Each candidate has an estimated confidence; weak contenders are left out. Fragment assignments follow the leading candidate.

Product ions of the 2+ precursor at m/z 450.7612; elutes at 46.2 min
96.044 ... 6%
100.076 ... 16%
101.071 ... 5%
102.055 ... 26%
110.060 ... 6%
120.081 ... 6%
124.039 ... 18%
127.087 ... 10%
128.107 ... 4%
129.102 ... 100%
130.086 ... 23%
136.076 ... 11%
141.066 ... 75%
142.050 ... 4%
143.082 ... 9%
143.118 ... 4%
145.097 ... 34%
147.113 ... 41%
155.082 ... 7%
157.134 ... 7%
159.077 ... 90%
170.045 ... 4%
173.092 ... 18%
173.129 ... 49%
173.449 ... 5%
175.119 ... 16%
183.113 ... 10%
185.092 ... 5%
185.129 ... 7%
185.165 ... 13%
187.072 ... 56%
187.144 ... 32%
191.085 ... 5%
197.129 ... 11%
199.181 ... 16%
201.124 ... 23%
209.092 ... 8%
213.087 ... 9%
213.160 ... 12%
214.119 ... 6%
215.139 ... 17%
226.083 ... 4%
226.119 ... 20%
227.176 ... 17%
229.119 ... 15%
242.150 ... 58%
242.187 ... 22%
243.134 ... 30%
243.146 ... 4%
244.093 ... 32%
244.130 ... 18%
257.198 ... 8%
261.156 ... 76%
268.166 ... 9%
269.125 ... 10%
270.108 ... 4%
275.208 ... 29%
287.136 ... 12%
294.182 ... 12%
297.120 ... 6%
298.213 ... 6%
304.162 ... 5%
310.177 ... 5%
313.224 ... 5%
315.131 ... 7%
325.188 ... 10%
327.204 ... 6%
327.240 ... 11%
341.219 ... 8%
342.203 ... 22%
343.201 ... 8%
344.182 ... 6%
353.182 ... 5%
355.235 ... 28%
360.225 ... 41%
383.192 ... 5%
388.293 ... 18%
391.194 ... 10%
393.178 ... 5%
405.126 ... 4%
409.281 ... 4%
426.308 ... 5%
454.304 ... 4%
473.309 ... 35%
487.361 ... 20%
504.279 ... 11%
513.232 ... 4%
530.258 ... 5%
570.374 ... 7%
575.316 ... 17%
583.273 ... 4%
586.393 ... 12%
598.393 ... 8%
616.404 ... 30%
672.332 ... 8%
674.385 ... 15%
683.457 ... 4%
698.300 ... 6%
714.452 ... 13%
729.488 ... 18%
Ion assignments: 147.113 [y1], 261.156 [y2], 360.225 [y3], 473.309 [y4], 586.393 [y5], 714.452 [y7], 187.072 [b2], 244.093 [b3], 315.131 [b4], 129.102 [y1-H2O], 130.086 [y1-NH3], 243.146 [y2-H2O], 244.130 [y2-NH3], 343.201 [y3-NH3], 226.083 [b3-H2O], 297.120 [b4-H2O], 159.077 [a2], 287.136 [a4], 242.150 [int GAI], 298.213 [int AIL], 327.204 [int LVN], 355.235 [int GAIL], 102.055 [imm E]
Putative peptide: GEGAILVNK [99%]
Modifications: none
Matched intensity: 42%
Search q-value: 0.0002
Organism: Fusobacterium nucleatum
Apparently also in the isolation window: ATLEVLKK [z=2] - 173.092 [b2], 275.208 [y2], 388.293 [y3], 487.361 [y4], 616.404 [y5], 729.488 [y6]

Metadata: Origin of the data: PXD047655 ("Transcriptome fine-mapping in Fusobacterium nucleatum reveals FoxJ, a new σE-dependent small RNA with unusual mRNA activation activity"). The sample was sourced from Fusobacterium nucleatum subsp. nucleatum ATCC 23726. The sample: strain: ATCC 23726; material: cells; genome: NZ_CP028109.1. The enzyme used for digestion was trypsin. The fragmentation method was HCD, and the measurements were made on Orbitrap Fusion.